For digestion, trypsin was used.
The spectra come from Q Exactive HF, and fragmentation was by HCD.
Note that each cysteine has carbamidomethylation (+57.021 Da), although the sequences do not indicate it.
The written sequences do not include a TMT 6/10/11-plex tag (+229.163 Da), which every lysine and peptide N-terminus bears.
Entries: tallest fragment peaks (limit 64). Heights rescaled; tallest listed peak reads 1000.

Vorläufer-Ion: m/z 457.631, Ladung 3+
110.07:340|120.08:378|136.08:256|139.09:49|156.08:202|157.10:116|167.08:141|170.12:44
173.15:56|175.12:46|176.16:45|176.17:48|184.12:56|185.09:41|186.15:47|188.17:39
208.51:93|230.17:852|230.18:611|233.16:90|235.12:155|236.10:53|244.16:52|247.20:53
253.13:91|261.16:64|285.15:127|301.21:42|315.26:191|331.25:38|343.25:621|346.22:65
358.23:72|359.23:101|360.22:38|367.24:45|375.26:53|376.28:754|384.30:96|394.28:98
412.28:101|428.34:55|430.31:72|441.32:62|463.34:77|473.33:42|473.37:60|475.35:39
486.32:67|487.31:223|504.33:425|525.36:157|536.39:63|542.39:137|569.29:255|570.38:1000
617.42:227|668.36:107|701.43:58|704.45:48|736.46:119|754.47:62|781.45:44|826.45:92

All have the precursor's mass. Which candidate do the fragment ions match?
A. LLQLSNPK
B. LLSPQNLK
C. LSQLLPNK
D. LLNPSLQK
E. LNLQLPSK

Candidate D, LLNPSLQK. In terms of matched b and y ions, the counts are 3 for A, 2 for B, 2 for C, 7 for D and 3 for E.

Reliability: very strong
Assignments: 376.28 [y1] | 504.33 [y2] | 617.42 [y3] | 704.45 [y4] | 343.25 [b1] | 570.38 [b3] | 754.47 [b5] | 486.32 [y2-H2O] | 487.31 [y2-NH3] | 244.16 [y2-NH3 2+] | 736.46 [b5-H2O] | 315.26 [a1] | 428.34 [a2] | 542.39 [a3] | 230.17 [whole tag]